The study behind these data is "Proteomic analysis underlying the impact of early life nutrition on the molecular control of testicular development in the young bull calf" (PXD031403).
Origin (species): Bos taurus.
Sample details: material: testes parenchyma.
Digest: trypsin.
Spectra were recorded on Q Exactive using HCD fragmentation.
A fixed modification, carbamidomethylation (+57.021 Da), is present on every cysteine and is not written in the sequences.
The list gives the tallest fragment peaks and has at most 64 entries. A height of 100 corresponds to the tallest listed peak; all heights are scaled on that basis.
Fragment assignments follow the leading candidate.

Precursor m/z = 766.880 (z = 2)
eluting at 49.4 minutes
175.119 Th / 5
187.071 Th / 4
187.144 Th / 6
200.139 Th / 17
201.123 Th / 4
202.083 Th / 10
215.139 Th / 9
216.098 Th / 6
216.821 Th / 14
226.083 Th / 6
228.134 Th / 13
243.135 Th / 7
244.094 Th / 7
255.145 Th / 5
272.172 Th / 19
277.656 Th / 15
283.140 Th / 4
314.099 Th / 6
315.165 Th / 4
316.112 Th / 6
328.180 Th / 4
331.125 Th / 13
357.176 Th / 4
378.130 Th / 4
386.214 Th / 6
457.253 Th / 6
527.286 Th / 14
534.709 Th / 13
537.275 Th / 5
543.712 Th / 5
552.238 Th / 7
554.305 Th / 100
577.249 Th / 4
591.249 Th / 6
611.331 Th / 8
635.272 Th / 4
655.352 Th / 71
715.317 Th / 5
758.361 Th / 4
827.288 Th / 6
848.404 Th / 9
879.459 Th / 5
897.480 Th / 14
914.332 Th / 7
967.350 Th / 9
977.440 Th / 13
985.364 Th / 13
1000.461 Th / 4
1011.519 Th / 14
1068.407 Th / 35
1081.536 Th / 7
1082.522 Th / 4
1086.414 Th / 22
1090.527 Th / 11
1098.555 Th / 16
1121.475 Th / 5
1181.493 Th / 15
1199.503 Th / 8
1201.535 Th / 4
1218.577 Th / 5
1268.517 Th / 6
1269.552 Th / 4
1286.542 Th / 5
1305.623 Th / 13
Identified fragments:
- a2, 200.14
- b2, 228.13
- b3, 315.17
- precursor-NH3^2, 758.36
- y7, 848.40
- y8, 977.44
- y9, 1090.53
- y10, 1218.58
- b11-H2O, 1269.55
- y11, 1305.62
Likeliest peptide: NLSQLESEEEQVK, probability 90%
Modifications: none; Elemental formula: C63H105N17O27; Monoisotopic mass: 1531.7366 Da; Share of listed intensity explained: 13%; Bonds covered: 5 of 12; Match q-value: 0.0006; Protein: Ubiquitin carboxyl-terminal hydrolase 40 (USP40, A0A3Q1LLS6); Taxon: Bos taurus; Measured neutral mass: 1531.745 Da
Likely co-fragmented peptide: DAEVHCDSATISNELTPANPR (3+), giving y1 175.12, b2 187.07, y2 272.17, b3 316.11, y3 386.21, y4 457.25, b5 552.24, y5 554.31, y6 655.35, y8 897.48, b8 914.33, b9 985.36, y9 1011.52, b10 1086.41, y10 1098.56, b11 1199.50